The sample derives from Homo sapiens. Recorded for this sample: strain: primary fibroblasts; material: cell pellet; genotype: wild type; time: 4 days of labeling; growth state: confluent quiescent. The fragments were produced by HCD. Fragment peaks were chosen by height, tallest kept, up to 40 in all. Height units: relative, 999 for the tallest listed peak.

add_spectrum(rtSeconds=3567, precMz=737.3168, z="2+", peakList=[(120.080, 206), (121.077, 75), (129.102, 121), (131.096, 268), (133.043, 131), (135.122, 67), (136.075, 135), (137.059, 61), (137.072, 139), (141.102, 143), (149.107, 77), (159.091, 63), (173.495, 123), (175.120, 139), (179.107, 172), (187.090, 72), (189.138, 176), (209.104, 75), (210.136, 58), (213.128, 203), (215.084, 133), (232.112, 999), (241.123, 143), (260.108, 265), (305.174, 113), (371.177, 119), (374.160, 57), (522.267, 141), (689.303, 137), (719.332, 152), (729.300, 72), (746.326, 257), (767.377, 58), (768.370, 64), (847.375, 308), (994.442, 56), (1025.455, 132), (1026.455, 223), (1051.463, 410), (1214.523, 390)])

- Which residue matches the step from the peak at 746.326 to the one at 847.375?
  The step is 101.049; threonine (T) has residue mass 101.048 and matches it.

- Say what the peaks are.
  175.120: y1
689.303: y5
746.326: y6
847.375: y7
994.442: y8
1051.463: y9
1214.523: y10
260.108: b2
729.300: y6-NH3
133.043: a1
232.112: a2
120.080: Imm-F
136.075: Imm-Y

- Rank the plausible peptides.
  C(cam)VYGFTGPQC(cam)ER
Chance of being right: 99%
Other candidates: n/a

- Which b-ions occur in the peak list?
  b2.

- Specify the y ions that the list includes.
  y1, y5, y6, y7, y8, y9 and y10.

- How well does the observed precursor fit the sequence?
  The calculated m/z is 737.3161, so the error is +0.9 ppm.